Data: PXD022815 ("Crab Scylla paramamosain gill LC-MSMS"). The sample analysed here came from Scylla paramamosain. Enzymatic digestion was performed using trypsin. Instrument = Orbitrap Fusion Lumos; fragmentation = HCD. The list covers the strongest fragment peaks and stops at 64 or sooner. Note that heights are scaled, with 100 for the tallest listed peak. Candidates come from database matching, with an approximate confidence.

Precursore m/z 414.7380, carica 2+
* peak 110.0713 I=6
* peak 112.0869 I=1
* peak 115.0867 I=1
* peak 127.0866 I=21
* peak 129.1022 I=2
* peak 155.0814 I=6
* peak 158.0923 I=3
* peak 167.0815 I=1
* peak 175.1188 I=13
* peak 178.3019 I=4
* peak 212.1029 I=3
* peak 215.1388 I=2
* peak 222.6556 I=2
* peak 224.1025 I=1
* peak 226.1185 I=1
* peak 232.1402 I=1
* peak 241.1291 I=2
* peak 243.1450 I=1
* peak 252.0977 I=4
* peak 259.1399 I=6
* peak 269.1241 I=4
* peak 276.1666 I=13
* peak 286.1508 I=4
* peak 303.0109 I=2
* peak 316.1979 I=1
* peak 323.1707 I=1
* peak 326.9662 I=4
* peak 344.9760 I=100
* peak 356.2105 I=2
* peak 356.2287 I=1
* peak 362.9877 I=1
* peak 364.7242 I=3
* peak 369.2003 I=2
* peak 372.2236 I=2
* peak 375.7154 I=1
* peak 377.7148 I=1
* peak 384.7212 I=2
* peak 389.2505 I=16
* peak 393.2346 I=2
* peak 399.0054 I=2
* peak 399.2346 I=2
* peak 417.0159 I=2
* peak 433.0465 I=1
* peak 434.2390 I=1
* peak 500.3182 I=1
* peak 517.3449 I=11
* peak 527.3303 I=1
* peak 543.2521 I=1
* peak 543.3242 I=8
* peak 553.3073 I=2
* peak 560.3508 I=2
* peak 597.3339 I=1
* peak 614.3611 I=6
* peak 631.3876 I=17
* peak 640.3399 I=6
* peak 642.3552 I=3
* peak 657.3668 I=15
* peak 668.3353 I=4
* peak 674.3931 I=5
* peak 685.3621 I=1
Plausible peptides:
#1 [Carbamyl]-GPNKITR - 60%
#2 GPNK[Carbamyl]ITR - 30%
These differ only in where the modification sits.
Protein match: Tyrosinase copper-binding domain-containing protein (O3P69_015363, A0AAW0T582)
Taxon: Scylla paramamosain
Neutral mass: 827.461 Da
Interpreted peaks for the first candidate: [(631.39, "y5"), (389.25, "y3"), (175.12, "y1"), (276.17, "y2"), (517.34, "y4"), (259.14, "y2-NH3"), (614.36, "y5-NH3"), (212.10, "b4-NH3^2+"), (364.72, "y6^2+"), (158.09, "y1-NH3"), (356.21, "y6-NH3^2+"), (372.22, "y3-NH3"), (553.31, "b5"), (500.32, "y4-NH3"), (112.09, "imm(R-NH3)"), (356.23, "int. NKI"), (316.20, "y5^2+")]